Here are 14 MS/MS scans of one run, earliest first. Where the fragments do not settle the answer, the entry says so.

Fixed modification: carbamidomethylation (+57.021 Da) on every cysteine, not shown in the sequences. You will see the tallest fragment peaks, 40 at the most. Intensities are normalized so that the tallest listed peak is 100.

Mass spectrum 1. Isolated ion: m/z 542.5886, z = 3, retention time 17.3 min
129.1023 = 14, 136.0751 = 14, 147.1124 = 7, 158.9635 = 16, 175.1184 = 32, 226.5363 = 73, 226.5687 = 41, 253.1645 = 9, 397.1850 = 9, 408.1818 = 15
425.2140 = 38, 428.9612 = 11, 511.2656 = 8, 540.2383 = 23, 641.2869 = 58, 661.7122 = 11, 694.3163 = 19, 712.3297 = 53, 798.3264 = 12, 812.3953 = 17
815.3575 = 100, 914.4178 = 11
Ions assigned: 175.1184 is y1 +R; 425.2140 is y3 +SY; 540.2383 is y4 +D; 641.2869 is y5 +T; 712.3297 is y6 +A; 815.3575 is b8; 408.1818 is b8^2; 914.4178 is b9 +V; 694.3163 is y6-H2O; 253.1645 is b2-NH3; 511.2656 is b5-H2O; 798.3264 is b8-NH3; 136.0751 is Y immonium
Candidate peptides:
1) IRDGSNGDVATDSYR [0.90]
Mass error: -0.1 ppm; Backbone bonds with an ion: 6 of 14; Neutral mass: 1624.744 Da

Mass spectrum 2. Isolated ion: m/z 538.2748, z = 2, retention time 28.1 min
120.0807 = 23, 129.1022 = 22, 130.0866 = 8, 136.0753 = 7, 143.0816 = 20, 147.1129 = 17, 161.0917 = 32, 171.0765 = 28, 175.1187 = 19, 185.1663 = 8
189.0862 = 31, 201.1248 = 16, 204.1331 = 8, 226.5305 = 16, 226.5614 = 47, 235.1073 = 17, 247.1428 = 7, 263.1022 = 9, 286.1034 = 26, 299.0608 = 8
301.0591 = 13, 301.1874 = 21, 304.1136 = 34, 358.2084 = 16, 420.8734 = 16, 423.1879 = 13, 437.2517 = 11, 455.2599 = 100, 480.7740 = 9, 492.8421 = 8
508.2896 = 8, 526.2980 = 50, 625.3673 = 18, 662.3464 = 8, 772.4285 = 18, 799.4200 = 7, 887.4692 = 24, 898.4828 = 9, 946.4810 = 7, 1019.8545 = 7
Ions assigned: 147.1129 is y1 +K; 204.1331 is y2 +G; 301.1874 is y3 +P; 358.2084 is y4 +G; 455.2599 is y5 +P; 526.2980 is y6 +A; 625.3673 is y7 +V; 772.4285 is y8 +F; 887.4692 is y9 +D; 189.0862 is b2 +ST; 304.1136 is b3 +D; 129.1022 is y1-H2O; 130.0866 is y1-NH3; 171.0765 is b2-H2O; 286.1034 is b3-H2O; 161.0917 is a2; 235.1073 is int DF-CO; 247.1428 is int FV; 263.1022 is int DF; 120.0807 is F immonium
Candidate peptides:
1) STDFVAPGPGK [0.99]
Mass error: +0.4 ppm; Backbone bonds with an ion: 9 of 10; Neutral mass: 1074.535 Da

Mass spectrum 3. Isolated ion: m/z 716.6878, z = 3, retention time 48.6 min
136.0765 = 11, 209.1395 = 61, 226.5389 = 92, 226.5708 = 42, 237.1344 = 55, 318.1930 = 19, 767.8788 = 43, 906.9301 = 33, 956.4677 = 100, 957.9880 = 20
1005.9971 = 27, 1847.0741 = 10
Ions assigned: 767.8788 is y14^2; 906.9301 is y16^2 +YD; 956.4677 is y17^2 +V; 1005.9971 is y18^2 +V; 237.1344 is b2 +HV; 318.1930 is b3-H2O; 209.1395 is a2; 136.0765 is Y immonium
Candidate peptides:
1) HVVYDNYGGLVLGDEEGRR [0.60]
Neutral mass: 2147.042 Da

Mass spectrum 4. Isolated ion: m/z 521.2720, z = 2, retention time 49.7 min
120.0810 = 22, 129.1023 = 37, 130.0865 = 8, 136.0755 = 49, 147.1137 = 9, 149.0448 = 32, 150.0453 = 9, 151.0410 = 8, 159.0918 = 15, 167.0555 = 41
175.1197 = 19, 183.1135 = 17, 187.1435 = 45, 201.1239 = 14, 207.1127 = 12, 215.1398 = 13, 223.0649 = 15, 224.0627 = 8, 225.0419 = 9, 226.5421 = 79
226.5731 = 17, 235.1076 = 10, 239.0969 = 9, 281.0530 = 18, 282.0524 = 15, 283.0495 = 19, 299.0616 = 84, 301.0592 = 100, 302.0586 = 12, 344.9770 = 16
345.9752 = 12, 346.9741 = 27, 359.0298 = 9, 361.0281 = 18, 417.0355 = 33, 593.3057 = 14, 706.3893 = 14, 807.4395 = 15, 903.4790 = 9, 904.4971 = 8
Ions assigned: 175.1197 is y1 +R; 593.3057 is y5; 706.3893 is y6 +I; 807.4395 is y7 +T; 235.1076 is b2 +YA; 207.1127 is a2; 120.0810 is F immonium; 136.0755 is Y immonium
Candidate peptides:
1) YATIEAFAR [0.99]
Mass error: +0.3 ppm; Backbone bonds with an ion: 4 of 8; Neutral mass: 1040.529 Da

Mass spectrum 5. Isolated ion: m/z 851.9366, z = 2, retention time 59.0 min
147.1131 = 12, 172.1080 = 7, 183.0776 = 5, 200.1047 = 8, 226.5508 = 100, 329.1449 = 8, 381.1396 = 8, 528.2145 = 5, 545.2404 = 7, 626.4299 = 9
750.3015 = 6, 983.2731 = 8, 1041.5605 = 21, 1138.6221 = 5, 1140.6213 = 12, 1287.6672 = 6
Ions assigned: 147.1131 is y1 +K; 626.4299 is y6; 1041.5605 is y10; 1140.6213 is y11 +V; 200.1047 is b2 +QA; 329.1449 is b3 +E; 183.0776 is b2-NH3; 545.2404 is b5-H2O; 172.1080 is a2
Candidate peptides:
1) QAESFVGDDQPVVAIK [0.90]
Mass error: +0.8 ppm; Backbone bonds with an ion: 6 of 15; Neutral mass: 1701.859 Da

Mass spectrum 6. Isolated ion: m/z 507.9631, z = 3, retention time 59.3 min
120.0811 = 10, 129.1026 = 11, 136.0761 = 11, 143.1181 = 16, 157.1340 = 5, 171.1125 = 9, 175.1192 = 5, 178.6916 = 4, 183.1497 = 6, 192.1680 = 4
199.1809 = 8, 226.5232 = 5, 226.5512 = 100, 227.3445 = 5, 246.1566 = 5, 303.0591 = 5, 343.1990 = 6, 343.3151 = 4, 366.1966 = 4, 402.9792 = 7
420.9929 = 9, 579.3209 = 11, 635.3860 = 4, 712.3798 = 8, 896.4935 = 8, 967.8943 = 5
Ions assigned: 175.1192 is y1 +R; 246.1566 is y2 +A; 712.3798 is y6; 896.4935 is y8 +AI; 171.1125 is b2 +AV; 143.1181 is a2
Candidate peptides:
1) AVLAASLAISHIEAR [0.90]
Mass error: -0.0 ppm; Backbone bonds with an ion: 5 of 14; Neutral mass: 1520.867 Da

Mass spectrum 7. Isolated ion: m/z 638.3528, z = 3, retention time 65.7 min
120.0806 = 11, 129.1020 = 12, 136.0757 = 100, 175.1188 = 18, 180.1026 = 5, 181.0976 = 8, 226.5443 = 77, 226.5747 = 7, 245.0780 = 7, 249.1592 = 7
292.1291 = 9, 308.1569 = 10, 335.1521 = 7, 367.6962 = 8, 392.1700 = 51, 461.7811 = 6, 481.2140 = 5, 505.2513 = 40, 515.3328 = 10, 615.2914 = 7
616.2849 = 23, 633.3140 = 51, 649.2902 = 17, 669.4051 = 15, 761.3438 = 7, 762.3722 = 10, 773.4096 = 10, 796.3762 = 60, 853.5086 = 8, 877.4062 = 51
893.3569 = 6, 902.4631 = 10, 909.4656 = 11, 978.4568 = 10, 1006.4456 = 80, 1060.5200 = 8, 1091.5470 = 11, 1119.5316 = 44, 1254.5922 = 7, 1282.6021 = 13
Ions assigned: 175.1188 is y1 +R; 515.3328 is y5; 773.4096 is y7 +EE; 902.4631 is y8 +E; 1060.5200 is y10 +SA; 669.4051 is b6; 853.5086 is b8 +IA; 461.7811 is b9-H2O^2
Candidate peptides:
1) QRITGLIASAEEEGGIIR [0.90]
Mass error: -0.6 ppm; Backbone bonds with an ion: 6 of 17; Neutral mass: 1912.037 Da
Likely co-fragmented peptide: AYREEIDELYQLGCR, 3+, precursor 638.97. Ions: 335.1521 is y2; 392.1700 is y3; 505.2513 is y4; 633.3140 is y5; 649.2902 is b5; 762.3722 is b6; 796.3762 is y6; 877.4062 is b7; 909.4656 is y7; 1006.4456 is b8; 1119.5316 is b9; 1282.6021 is b10

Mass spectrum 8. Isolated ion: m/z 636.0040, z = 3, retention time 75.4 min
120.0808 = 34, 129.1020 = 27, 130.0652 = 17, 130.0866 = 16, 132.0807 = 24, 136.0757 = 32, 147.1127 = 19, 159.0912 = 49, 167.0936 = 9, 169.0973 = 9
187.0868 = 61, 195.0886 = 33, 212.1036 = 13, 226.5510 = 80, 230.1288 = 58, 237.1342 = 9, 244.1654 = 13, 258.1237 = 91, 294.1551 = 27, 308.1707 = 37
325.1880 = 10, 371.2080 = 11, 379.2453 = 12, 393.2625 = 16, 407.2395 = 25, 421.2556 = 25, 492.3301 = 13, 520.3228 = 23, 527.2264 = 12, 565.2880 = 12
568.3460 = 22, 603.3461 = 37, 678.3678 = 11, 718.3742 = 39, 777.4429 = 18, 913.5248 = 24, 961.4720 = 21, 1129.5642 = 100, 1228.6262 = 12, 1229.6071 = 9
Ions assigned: 147.1127 is y1 +K; 603.3461 is y6; 718.3742 is y7 +D; 961.4720 is y9 +GW; 1129.5642 is y11 +PA; 565.2880 is y11^2; 1228.6262 is y12 +V; 258.1237 is b2 +AW; 371.2080 is b3 +I; 678.3678 is b6 +LGH; 777.4429 is b7 +V; 129.1020 is y1-H2O; 130.0866 is y1-NH3; 230.1288 is a2; 167.0936 is int GH-CO; 169.0973 is int PA; 195.0886 is int GH; 237.1342 is int HV; 294.1551 is int GHV; 308.1707 is int LGH; 325.1880 is int VPAG; 407.2395 is int LGHV; 421.2556 is int ILGH; 527.2264 is int PAGWD; 159.0912 is W immonium
Candidate peptides:
1) AWILGHVPAGWDGTNALK [0.90]
Mass error: +0.2 ppm; Backbone bonds with an ion: 8 of 17; Neutral mass: 1904.990 Da

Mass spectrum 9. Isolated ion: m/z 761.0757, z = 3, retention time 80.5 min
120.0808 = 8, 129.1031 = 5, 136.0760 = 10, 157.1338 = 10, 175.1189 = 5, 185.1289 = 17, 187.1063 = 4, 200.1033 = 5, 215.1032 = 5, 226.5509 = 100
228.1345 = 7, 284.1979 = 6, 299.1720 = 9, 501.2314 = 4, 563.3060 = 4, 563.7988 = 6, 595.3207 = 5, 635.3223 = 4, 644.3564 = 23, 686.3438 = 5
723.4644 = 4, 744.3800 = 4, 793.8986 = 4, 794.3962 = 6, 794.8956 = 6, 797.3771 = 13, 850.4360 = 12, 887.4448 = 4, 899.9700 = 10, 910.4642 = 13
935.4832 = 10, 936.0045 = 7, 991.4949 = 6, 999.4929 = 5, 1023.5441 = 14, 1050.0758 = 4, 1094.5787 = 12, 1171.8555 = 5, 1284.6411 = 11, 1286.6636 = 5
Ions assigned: 175.1189 is y1 +R; 644.3564 is y5; 1284.6411 is y10; 686.3438 is y11^2 +S; 793.8986 is y13^2 +SQ; 850.4360 is y14^2 +L; 899.9700 is y15^2 +V; 935.4832 is y16^2 +A; 185.1289 is b2 +AL; 284.1979 is b3 +V; 157.1338 is a2; 299.1720 is int VQA; 794.3962 is y13^2 iso1; 794.8956 is y13^2 iso2
Candidate peptides:
1) ALVQAVLSQSPWNKDPLCVR [0.99]
Mass error: +0.2 ppm; Backbone bonds with an ion: 10 of 19; Neutral mass: 2280.205 Da

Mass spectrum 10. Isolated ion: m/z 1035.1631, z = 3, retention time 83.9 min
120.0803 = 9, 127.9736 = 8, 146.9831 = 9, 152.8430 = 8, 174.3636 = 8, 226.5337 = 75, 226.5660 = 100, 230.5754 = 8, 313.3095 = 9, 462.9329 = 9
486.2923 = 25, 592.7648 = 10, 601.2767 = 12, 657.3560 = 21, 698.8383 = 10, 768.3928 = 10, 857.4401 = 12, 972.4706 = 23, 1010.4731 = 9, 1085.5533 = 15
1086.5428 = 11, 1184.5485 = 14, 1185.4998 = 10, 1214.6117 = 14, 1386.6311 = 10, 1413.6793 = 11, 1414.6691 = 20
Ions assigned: 486.2923 is y4; 657.3560 is y6 +GN; 857.4401 is y8 +AE; 972.4706 is y9 +D; 1085.5533 is y10 +I; 1214.6117 is y11 +E; 1414.6691 is y13 +AE; 601.2767 is b10^2; 1413.6793 is b12 +IV; 768.3928 is y7-H2O; 592.7648 is b10-NH3^2; 698.8383 is b12-NH3^2; 120.0803 is F immonium
Candidate peptides:
1) QAEEFKPENQIVFEAEEIDAEGNPLEK [0.90]
Mass error: +0.2 ppm; Backbone bonds with an ion: 9 of 26; Neutral mass: 3102.467 Da

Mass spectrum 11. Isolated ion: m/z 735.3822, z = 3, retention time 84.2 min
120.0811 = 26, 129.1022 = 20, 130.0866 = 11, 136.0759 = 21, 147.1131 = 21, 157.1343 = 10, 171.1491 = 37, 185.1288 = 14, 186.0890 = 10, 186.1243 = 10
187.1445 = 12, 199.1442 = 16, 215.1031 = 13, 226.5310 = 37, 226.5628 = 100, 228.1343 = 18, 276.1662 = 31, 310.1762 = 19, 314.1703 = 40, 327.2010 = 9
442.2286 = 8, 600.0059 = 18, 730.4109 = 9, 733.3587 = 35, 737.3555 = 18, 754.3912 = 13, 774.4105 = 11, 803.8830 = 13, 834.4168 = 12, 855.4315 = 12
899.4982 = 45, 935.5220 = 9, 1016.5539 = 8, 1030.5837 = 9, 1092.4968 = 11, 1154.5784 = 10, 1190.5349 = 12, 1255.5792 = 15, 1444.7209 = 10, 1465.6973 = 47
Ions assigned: 276.1662 is y2 +TR; 834.4168 is y6; 1092.4968 is y8 +EE; 1255.5792 is y9 +Y; 1465.6973 is y11 +PL; 733.3587 is y11^2; 199.1442 is b2 +VV; 314.1703 is b3 +D; 171.1491 is a2; 327.2010 is int VLN; 442.2286 is int DVLN; 136.0759 is Y immonium
Candidate peptides:
1) VVDVLNVPLYEEWKEDTR [0.90]
Mass error: +3.9 ppm; Backbone bonds with an ion: 7 of 17; Neutral mass: 2203.125 Da

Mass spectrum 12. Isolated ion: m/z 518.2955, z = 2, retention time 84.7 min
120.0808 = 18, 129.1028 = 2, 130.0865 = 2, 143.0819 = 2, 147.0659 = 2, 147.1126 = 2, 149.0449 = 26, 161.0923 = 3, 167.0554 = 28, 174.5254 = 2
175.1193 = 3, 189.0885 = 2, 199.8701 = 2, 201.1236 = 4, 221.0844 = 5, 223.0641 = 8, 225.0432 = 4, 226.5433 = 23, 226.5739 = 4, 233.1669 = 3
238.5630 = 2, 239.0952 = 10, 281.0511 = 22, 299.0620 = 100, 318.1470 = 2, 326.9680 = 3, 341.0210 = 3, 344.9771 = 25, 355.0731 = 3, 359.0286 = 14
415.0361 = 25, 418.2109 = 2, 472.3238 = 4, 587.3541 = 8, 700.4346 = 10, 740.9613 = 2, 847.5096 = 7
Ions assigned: 175.1193 is y1 +R; 472.3238 is y4 +ILA; 587.3541 is y5 +D; 700.4346 is y6 +L; 847.5096 is y7 +F; 189.0885 is b2 +ST; 318.1470 is b3-H2O; 161.0923 is a2; 120.0808 is F immonium
Candidate peptides:
1) STFLDILAR [0.90]
Mass error: +0.4 ppm; Backbone bonds with an ion: 5 of 8; Neutral mass: 1034.576 Da

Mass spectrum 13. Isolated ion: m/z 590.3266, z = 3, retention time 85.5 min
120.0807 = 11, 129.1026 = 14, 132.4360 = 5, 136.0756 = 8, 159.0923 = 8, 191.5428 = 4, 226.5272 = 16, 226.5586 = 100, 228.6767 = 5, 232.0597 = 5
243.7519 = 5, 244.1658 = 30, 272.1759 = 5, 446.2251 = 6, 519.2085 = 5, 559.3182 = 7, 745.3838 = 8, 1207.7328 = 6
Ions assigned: 244.1658 is y2 +PK; 446.2251 is y4 +SD; 559.3182 is y5 +L; 745.3838 is y6 +W; 129.1026 is y1-H2O; 159.0923 is W immonium
Candidate peptides:
1) IKGPLGVDMLWLSDPK [0.90]
Mass error: -0.8 ppm; Backbone bonds with an ion: 4 of 15; Neutral mass: 1767.958 Da

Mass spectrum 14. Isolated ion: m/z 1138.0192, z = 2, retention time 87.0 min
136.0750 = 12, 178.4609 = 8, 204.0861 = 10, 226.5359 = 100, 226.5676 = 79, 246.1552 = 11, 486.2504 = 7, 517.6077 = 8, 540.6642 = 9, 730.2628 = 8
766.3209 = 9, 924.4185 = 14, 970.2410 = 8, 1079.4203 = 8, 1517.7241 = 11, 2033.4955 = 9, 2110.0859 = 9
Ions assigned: 246.1552 is y2 +AR; 924.4185 is y9; 1517.7241 is y14; 136.0750 is Y immonium
Candidate peptides:
1) SYYGETGGFYLLSAAGNYDAR [0.60]
Neutral mass: 2274.024 Da

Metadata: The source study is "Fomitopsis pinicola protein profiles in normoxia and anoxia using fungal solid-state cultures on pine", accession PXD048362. Organism: Fomitopsis pinicola. Enzymatic digestion was performed using trypsin. Measurements were performed with Orbitrap Exploris 480 as the instrument.